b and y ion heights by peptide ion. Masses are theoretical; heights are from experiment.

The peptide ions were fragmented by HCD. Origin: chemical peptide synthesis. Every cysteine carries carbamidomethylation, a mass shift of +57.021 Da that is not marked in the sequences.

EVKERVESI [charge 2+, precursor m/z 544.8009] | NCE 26
-----
132.102	122 y1
219.134	355 y2
229.118	140 b2
321.682	25 b5^2+
348.177	43 y3
357.213	24 b3
371.216	24 b6^2+
430.745	999 y7^2+
435.738	215 b7^2+
447.245	23 y4
479.254	581 b8^2+
480.280	773 y8^2+
486.256	49 b4
603.346	202 y5
642.357	64 b5
732.389	550 y6
741.425	82 b6
860.484	731 y7
870.468	169 b7
957.500	91 b8
959.552	12 y8
-----

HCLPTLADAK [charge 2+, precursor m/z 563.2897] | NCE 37
-----
147.113	360 y1
218.150	664 y2
298.097	999 b2
305.144	21 b5^2+
333.177	213 y3
358.203	13 y7^2+
361.686	14 b6^2+
397.205	15 b7^2+
404.214	205 y4
411.181	361 b3
490.237	3 b9^2+
508.234	8 b4
517.298	128 y5
609.281	166 b5
618.346	67 y6
715.398	497 y7
722.365	96 b6
793.403	29 b7
828.483	166 y8
908.429	98 b8
979.467	9 b9
988.513	105 y9
-----

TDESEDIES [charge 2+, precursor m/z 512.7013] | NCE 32
-----
106.050	779 y1
217.082	999 b2
235.092	55 y2
346.124	259 b3
433.157	143 b4
562.199	101 b5
677.226	624 b6
-----

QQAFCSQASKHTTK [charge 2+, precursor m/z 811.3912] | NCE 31
-----
257.124	829 b2
328.162	420 b3
349.208	369 y3
486.267	575 y4
574.280	420 y10^2+
683.333	425 y12^2+
701.394	451 y6
987.522	741 y9
1136.515	297 b10
1147.552	999 y10
1294.621	829 y11
1365.658	825 y12
-----

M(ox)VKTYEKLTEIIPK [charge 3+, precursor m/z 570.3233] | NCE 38
-----
147.113	190 y1
244.166	999 y2
247.111	91 b2
357.250	63 y3
375.206	35 b3
407.258	3 y7^2+
448.731	20 b7^2+
470.334	22 y4
476.254	53 b4
505.273	64 b8^2+
535.826	4 y9^2+
555.797	24 b9^2+
599.376	27 y5
620.318	64 b10^2+
639.317	42 b5
676.860	29 b11^2+
700.424	92 y6
731.929	9 y12^2+
733.402	5 b12^2+
768.360	81 b6
813.508	36 y7
896.455	34 b7
941.603	6 y8
1009.539	15 b8
1070.646	5 y9
1239.629	6 b10
-----

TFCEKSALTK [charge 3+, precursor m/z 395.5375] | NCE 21
-----
147.113	47 y1
248.160	31 y2
249.123	82 b2
260.160	11 y5^2+
324.208	6 y6^2+
333.649	6 b5^2+
361.245	25 y3
388.729	20 y7^2+
409.154	6 b3
432.282	22 y4
468.745	999 y8^2+
519.314	52 y5
519.750	6 b9^2+
538.197	5 b4
542.279	844 y9^2+
647.409	17 y6
753.324	3 b6
776.451	24 y7
824.361	4 b7
937.445	13 b8
-----

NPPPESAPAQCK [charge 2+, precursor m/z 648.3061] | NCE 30
-----
147.113	29 y1
212.103	171 b2
307.143	46 y2
435.202	8 y3
494.232	102 y9^2+
542.758	999 y10^2+
603.292	90 y5
674.329	21 y6
761.361	42 y7
890.404	21 y8
987.456	93 y9
1084.509	181 y10
-----

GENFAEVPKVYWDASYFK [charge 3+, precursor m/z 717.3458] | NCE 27
-----
147.113	51 y1
187.071	386 b2
294.181	48 y2
301.114	309 b3
448.183	121 b4
519.220	51 b5
544.277	25 y4
615.314	103 y5
653.827	40 y10^2+
702.353	878 y11^2+
730.341	170 y6
751.888	374 y12^2+
816.409	475 y13^2+
851.927	999 y14^2+
916.420	205 y7
925.462	479 y15^2+
982.483	493 y16^2+
1079.483	187 y8
1178.552	132 y9
1403.699	141 y11
-----

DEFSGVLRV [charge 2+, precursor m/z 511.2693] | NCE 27
-----
118.086	6 y1
245.077	870 b2
274.187	75 y2
315.700	8 y6^2+
387.271	178 y3
389.235	222 y7^2+
392.145	184 b3
452.730	26 b8^2+
479.177	79 b4
486.340	82 y4
536.199	12 b5
543.361	544 y5
630.393	999 y6
635.267	18 b6
748.351	6 b7
777.462	870 y7
904.452	19 b8
-----

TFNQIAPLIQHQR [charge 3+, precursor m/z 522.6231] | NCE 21
-----
175.119	9 y1
249.123	230 b2
284.651	5 y4^2+
303.178	8 y2
341.193	7 y5^2+
363.166	33 b3
446.262	104 y7^2+
481.780	316 y8^2+
491.225	61 b4
538.322	306 y9^2+
568.295	31 y4
602.352	162 y10^2+
604.309	37 b5
659.373	999 y11^2+
675.346	32 b6
681.379	13 y5
732.907	37 y12^2+
772.399	5 b7
885.483	11 b8
891.516	67 y7
962.553	33 y8
1075.637	11 y9
-----

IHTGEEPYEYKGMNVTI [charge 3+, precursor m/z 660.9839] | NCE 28
-----
132.102	519 y1
233.150	999 y2
251.150	675 b2
352.198	121 b3
382.682	101 b7^2+
464.214	34 b8^2+
528.735	50 b9^2+
538.262	159 b5
634.323	60 y6
667.305	733 b6
702.825	55 b12^2+
762.418	42 y7
764.357	82 b7
768.345	175 b13^2+
825.367	611 b14^2+
865.901	120 y15^2+
874.901	278 b15^2+
927.421	149 b8
1054.524	60 y9
1056.463	269 b9
1219.527	200 b10
-----

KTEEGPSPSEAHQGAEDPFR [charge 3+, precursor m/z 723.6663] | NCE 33
-----
175.119	109 y1
230.150	74 b2
359.193	45 b3
419.240	999 y3
488.235	52 b4
528.747	111 y9^2+
534.267	73 y4
545.257	48 b5
564.265	61 y10^2+
625.786	67 b12^2+
663.310	32 y5
672.302	29 y12^2+
689.815	107 b13^2+
718.326	143 b14^2+
720.829	186 y13^2+
729.341	59 b7
734.347	44 y6
764.345	28 y14^2+
791.368	403 y7
812.871	110 y15^2+
818.366	45 b16^2+
841.382	185 y16^2+
875.879	211 b17^2+
905.903	73 y17^2+
913.426	40 b9
919.427	241 y8
970.424	57 y18^2+
1020.948	89 y19^2+
1042.469	65 b10
1056.486	75 y9
1113.506	137 b11
1127.523	71 y10
1250.565	50 b12
1440.650	66 y13
-----

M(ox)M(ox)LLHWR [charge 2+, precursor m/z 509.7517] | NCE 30
-----
175.119	788 y1
295.078	410 b2
361.198	451 y2
362.716	77 y5^2+
408.162	131 b3
436.234	86 y6^2+
498.257	999 y3
611.341	712 y4
724.425	924 y5
-----

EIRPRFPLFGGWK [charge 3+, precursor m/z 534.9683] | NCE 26
-----
147.113	384 y1
297.655	17 y5^2+
326.698	71 b5^2+
333.192	50 y2
399.235	24 b3
400.232	53 b6^2+
402.724	39 y7^2+
447.235	41 y4
496.288	20 b4
505.301	21 b8^2+
578.835	26 b9^2+
594.303	80 y5
602.835	93 y10^2+
607.346	48 b10^2+
635.856	426 b11^2+
707.388	67 y6
728.896	999 b12^2+
804.440	67 y7
-----